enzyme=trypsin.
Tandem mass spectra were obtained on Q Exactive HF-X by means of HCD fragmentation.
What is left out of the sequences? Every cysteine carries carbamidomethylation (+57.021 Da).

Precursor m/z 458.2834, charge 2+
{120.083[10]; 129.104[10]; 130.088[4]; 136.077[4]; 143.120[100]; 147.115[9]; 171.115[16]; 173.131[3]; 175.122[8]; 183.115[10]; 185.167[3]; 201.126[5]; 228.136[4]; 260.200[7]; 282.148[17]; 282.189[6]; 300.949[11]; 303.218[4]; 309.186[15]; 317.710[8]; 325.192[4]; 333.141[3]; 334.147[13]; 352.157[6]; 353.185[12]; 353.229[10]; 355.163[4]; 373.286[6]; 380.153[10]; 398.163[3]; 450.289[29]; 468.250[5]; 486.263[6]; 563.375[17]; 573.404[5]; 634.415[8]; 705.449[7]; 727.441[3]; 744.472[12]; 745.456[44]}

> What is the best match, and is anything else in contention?
(-17.03)-QVAAIFKR
ID confidence: 90%
Also possible: n/a

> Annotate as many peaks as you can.
450.289: y3
563.375: y4
282.148: b3
353.185: b4
183.115: a2
353.229: y6++
120.083: F immonium
317.710: y5++
634.415: y5
175.122: y1
705.449: y6
282.189: y4++
325.192: a4
303.218: y2

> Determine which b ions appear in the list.
b3 and b4.

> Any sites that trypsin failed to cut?
It contains 1, located after K7.